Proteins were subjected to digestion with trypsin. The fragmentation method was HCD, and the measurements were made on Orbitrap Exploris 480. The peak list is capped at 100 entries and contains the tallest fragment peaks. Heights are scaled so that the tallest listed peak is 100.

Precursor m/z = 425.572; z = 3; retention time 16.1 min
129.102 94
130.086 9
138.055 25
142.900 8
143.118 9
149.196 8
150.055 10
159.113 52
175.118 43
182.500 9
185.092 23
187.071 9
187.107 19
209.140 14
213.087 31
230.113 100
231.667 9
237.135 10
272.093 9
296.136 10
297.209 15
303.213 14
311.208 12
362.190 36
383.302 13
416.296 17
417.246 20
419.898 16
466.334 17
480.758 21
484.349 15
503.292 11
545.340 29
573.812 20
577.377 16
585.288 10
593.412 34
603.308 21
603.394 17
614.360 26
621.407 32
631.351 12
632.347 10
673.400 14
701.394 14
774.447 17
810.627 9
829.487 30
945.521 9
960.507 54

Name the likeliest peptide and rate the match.
KSVGETQELKR (confident)

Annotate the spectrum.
{"y1+": 175.118, "y2+": 303.213, "y3+": 416.296, "y4+": 545.340, "y5+": 673.400, "y6+": 774.447, "y8+": 960.507, "y8++": 480.758, "y10++": 573.812, "b6-NH3+": 585.288, "p-NH3+++": 419.898}

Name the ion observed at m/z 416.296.
The peak at m/z 416.296 is the ion y3+, which here means the last 3 residues (LKR), charge 1+.

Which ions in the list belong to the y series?
y1, y2, y3, y4, y5, y6, y8 and y10.

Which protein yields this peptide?
Dynamin-related protein 1E (Mp_4g10080, A0AAF6B8B5), residues 438 to 448 (not unique: other genes encoding it, 1).